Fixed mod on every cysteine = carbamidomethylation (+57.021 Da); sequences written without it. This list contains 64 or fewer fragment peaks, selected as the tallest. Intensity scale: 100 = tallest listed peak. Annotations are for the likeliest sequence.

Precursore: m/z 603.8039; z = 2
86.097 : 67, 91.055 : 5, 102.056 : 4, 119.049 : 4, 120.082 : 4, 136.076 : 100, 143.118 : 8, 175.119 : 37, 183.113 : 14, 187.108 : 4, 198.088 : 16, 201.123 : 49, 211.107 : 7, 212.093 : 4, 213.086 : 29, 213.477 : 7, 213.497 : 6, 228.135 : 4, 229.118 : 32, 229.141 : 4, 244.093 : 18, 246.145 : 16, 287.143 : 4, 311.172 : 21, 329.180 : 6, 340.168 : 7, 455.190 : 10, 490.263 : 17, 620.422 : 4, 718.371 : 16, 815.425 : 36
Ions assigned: 175.119 y1 | 490.263 y4 | 718.371 y6 | 815.425 y7 | 229.118 b2 | 211.107 b2-18 | 102.056 a1 | 201.123 a2 | 213.086 internal-PD | 86.097 Imm-L/I | 136.076 Imm-Y
Sequences that fit:
1. EVYPDITVDR, probability 99%
PTMs: none; Chemical formula: C53H83N13O19; Theoretical neutral mass: 1205.5928 Da; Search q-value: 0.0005; Order not fixed by the main ion series: E1-V2, D5-I6, T7-D9

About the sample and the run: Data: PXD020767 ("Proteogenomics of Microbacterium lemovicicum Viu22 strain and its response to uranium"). The sample derives from Microbacterium sp. LEw-1055. Sample conditions: strain: Viu22. For digestion, trypsin was used. These spectra were measured on Q Exactive HF.